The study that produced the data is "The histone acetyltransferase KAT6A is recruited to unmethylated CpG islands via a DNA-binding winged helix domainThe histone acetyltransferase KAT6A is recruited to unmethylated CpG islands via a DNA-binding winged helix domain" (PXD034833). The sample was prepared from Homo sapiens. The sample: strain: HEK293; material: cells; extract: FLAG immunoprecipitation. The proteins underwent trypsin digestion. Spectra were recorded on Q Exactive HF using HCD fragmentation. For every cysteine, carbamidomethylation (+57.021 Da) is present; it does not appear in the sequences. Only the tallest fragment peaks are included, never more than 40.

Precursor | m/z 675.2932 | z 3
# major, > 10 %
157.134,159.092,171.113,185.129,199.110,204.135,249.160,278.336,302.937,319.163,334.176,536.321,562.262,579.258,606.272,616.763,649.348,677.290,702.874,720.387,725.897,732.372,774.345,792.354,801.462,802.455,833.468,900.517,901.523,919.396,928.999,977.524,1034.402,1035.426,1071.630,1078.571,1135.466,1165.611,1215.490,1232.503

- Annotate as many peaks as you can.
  {"y2 +GK": 204.14, "y3 +D": 319.16, "y5 +GW": 562.26, "y6 +D": 677.29, "y8 +NQ": 919.40, "y10 +TD": 1135.47, "y11²⁺ +P": 616.76, "b6": 606.27, "b7 +W": 792.35, "y11-NH3": 1215.49, "b2-NH3": 199.11, "b7-H2O": 774.35, "imm W": 159.09}

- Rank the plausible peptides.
  KSSTSDWPTDNQDGWDGK - very strong

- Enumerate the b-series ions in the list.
  b6 and b7.

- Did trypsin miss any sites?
  The missed-cleavage count is 1, with no cut after K1.